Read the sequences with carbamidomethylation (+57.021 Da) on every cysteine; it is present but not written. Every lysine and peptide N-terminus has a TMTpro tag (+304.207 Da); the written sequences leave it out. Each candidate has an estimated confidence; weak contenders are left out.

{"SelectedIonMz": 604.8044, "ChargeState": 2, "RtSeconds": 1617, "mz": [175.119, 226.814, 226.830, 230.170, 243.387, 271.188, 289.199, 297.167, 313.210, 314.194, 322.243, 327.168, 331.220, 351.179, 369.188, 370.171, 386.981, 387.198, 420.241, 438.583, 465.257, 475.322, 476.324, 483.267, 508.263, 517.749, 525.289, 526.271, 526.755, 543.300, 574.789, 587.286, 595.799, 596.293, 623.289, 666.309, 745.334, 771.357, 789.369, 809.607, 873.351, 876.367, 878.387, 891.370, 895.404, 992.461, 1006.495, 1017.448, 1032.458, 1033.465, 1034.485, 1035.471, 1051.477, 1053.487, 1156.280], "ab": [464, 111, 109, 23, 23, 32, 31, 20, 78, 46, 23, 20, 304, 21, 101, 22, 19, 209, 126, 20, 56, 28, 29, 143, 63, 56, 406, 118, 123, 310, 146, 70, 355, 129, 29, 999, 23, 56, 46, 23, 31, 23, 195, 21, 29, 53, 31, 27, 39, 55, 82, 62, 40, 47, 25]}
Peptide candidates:
#1 DMDPDRR	more likely than not
Peak assignments: b3 at 666.309, y1 at 175.119, y4-H2O at 525.289, p-H2O²⁺ at 595.799, y4 at 543.300, y2 at 331.220, b5 at 878.387, p-NH3²⁺ at 596.293, b1 at 420.241, y4-NH3 at 526.271, int. PDR at 369.188, b6 at 1034.485, y2-H2O at 313.210, y6-H2O at 771.357, b6²⁺ at 517.749, y6 at 789.369, y2-NH3 at 314.194, a6 at 1006.495

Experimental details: The sample was obtained from Bdellovibrio bacteriovorus HD100. Sample details: strain: HD100 and K-12 MG1655; material: cell pellet; genotype: wild type; medium: Ca/HEPES buffer. Protein digestion was performed with trypsin. Recorded on Orbitrap Fusion Lumos.